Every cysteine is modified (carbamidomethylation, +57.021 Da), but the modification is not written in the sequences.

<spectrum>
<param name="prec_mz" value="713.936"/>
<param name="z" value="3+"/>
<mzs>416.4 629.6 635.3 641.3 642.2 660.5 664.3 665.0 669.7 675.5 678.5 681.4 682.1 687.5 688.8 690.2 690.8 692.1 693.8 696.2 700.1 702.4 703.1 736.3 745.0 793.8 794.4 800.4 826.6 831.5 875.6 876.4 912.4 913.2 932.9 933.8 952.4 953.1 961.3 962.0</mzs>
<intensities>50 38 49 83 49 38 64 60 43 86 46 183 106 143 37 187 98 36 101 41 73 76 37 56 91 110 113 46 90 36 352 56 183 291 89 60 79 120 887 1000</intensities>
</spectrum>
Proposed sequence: AFGDYDNS[Phospho]DEDGDNDVRR - 0.90
Share of listed intensity explained: 42%; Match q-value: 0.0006; Residues whose order the peaks leave open: A1-F2, N7-D11, G12-R18
Ions assigned:
416.4 y7++
681.4 prec-H3PO4+++
687.5 y12-H3PO4++
736.3 y12++
745.0 y13-H3PO4++
793.8 y13++
826.6 y14-H3PO4++
831.5 y7
875.6 y14++
912.4 y16-H3PO4++
932.9 y15++
961.3 y16++

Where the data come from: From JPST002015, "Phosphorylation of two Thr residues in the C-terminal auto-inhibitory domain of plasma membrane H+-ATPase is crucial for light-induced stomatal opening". Taxon: Arabidopsis thaliana. Sample conditions: material: guard cell protoplasts; extract: phosphopeptides (HAMMOC enrichment). Digestion of the proteins employed trypsin. Mass spectrometer: LTQ Orbitrap. Fragment masses are of low resolution, good to about 0.5 m/z.